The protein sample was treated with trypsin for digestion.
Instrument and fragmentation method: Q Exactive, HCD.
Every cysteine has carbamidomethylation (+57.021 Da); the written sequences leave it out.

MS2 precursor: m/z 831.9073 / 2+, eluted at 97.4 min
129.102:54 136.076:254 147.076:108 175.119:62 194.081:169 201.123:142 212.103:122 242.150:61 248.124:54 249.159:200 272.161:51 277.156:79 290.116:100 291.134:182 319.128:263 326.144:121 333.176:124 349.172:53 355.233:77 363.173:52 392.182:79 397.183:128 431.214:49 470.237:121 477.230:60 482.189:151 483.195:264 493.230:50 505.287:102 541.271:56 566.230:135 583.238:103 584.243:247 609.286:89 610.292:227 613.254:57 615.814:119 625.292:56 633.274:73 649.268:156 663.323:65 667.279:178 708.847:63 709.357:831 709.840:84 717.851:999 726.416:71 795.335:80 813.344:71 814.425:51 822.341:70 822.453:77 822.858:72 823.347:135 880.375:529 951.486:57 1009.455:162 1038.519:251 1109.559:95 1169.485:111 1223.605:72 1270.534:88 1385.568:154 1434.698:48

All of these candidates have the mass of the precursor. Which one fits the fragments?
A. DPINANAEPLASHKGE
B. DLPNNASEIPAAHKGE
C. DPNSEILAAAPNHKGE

Candidate B: DLPNNASEIPAAHKGE. Compare the matched b and y ions: 5 for A, 12 for B and 2 for C.

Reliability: almost certain
Annotation: 201.123 (a2) | 326.144 (internal-PNN) | 333.176 (y3) | 397.183 (internal-PNNA) | 470.237 (y4) | 505.287 (internal-PAAHK) | 541.271 (y5) | 613.254 (internal-PNNASE) | 625.292 (b6) | 708.847 (y14-H2O^2+) | 709.357 (y7) | 717.851 (y14^2+) | 822.453 (y8) | 823.347 (b8-H2O) | 951.486 (y9) | 1038.519 (y10) | 1109.559 (y11) | 1223.605 (y12) | 1434.698 (y14)